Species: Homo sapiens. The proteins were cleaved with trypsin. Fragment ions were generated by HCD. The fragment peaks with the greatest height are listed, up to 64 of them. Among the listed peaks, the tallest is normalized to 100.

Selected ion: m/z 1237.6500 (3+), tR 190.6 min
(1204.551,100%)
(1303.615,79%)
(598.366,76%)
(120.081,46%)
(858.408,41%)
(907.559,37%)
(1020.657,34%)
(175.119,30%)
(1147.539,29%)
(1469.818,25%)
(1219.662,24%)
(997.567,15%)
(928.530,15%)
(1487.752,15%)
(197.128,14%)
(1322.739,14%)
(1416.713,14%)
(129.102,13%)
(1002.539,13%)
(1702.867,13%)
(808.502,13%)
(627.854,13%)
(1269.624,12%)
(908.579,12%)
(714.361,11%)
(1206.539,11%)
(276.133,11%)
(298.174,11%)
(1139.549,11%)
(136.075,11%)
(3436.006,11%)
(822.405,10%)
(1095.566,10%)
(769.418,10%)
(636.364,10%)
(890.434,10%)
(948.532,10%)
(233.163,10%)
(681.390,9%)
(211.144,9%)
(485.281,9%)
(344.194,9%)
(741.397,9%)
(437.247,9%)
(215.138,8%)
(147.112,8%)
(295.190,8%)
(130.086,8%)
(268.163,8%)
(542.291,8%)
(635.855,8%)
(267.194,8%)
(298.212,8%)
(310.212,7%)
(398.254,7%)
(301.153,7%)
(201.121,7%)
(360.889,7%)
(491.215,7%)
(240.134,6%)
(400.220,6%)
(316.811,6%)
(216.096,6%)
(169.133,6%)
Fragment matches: imm(F) 120.081 | imm(Y) 136.075 | y1 175.119 | internal SI 201.121 | internal IP 211.144 | internal QS 216.096 | internal QF 276.133 | internal SIP 298.174 | internal PLV 310.212 | b3 398.254 | internal NTAI 400.220 | y3 437.247 | b4 485.281 | b5 598.366 | y5 714.361 | b7 808.502 | y7 858.408 | b8 907.559 | b9 1020.657 | y10 1147.539 | y11 1204.551 | y12 1303.615 | y13 1416.713 | y14 1487.752 | y16 1702.867
Interpretation: RIQSIPLVIGQFLEAVDQNTAIVGSTTGSNYYVR at M+1
Probability: 70%
Lower-ranked matches: RIQSIPLVIGQFLEAVDQN[Deamidated]TAIVGSTTGSNYYVR (confidence 5%); RIQSIPLVIGQFLEAVDQ[Deamidated]NTAIVGSTTGSNYYVR (confidence 5%); RIQSIPLVIGQ[Deamidated]FLEAVDQNTAIVGSTTGSNYYVR (confidence 5%)
Source protein: 26S proteasome regulatory subunit 6B (PSMC4, P43686)
Protein positions: 81-114
Precursor neutral mass: 3709.928 Da (M+1 peak)